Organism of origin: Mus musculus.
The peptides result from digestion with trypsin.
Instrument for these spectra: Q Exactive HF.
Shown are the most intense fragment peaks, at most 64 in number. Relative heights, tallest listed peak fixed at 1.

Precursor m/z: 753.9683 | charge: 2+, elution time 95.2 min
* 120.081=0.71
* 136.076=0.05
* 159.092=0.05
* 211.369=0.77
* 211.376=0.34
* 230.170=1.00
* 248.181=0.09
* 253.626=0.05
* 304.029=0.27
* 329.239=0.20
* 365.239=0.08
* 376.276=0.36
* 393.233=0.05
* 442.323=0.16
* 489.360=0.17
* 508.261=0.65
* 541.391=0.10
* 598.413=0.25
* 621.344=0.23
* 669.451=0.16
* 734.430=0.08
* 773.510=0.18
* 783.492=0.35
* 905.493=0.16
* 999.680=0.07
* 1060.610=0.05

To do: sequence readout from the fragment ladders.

The precursor has m/z 753.9683 and charge 2+, which gives a neutral mass of 1505.922 Da.

y ladder (C-terminus first), start = water + proton (19.018):
y1 376.276: +357.258 = K(+229.16)
y2 489.360: +113.084 = L/I
y? 773.510: +284.150 = a gap, perhaps Q + R
y? 999.680: +226.170 = a gap consistent with L/I + L/I
Between the last y ion and the whole peptide (MH+): 507.25 = a gap, perhaps D + Y, or M + M(+15.99), after taking off the terminal +229.16

b ions in order from the N-terminus, measured from a proton (1.007):
b1 393.233: +392.226 = Y with the terminal +229.16
b2 508.261: +115.028 = D
b3 621.344: +113.083 = L/I
b4 734.430: +113.086 = L/I
b6 905.493: +171.063 = a gap, perhaps G + N
Delta mass, final b ion to full peptide (MH+ minus water): 583.43 = a gap of unknown composition

b 905.493 plus y 489.360 differs from the neutral mass plus two protons by 113.08 = L/I

Partial sequence: [+229.1629]-YDLL[gap 171.063]LLK[+229.1629]. Mass does not tell L from I, so L stands for either.

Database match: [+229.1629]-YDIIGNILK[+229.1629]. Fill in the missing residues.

The gap of 171.063 is GN, calculated 171.064.
Calculated mass 1505.922 Da; observed 1505.922 Da.

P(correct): 0.99
Fragment annotation:
- y1 +K[+229.1629], 376.276
- y2 +L, 489.360
- y5 +GNI, 773.510
- y7 +II, 999.680
- b1 +[+229.1629]-Y, 393.233
- b2 +D, 508.261
- b3 +I, 621.344
- b4 +I, 734.430
- b6 +GN, 905.493
- a1, 365.239
- imm(Y), 136.076
- whole tag, 230.170